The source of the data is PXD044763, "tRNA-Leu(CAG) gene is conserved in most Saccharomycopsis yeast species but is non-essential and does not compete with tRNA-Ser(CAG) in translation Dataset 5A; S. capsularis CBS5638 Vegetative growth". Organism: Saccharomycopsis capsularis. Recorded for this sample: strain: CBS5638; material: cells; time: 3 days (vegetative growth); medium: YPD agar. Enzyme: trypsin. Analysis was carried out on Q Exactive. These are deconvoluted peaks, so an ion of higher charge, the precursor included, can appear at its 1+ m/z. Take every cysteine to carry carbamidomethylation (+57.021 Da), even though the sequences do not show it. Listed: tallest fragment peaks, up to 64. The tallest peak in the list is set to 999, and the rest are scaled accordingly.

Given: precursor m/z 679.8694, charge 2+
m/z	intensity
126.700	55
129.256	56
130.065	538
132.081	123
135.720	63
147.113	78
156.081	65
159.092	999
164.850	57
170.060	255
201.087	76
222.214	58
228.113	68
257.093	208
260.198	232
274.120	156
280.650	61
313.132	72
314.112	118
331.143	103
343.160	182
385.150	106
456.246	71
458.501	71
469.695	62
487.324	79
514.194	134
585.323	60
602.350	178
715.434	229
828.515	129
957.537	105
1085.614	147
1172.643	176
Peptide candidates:
1) WSGAELIDNILK	confident
Modifications: none
Calculated mass: 1357.7242 Da
Matched intensity: 57%
Bond coverage: 9 of 11
Protein match: Isocitrate lyase (DASC09_003340, A0AAV5QE71)
Residues: 511-522
Measured neutral mass: 1357.724 Da
Residues whose order the peaks leave open: A4-E5, N9-I10
Fragment matches: 147.11: y1, 260.20: y2, 487.32: y4, 602.35: y5, 715.43: y6, 828.52: y7, 1085.61: y10, 1172.64: y11, 274.12: b2, 331.14: b3, 585.32: y5-NH3, 313.13: b3-H2O, 201.09: int AE, 343.16: int IDN, 456.25: int LIDN, 159.09: immonium W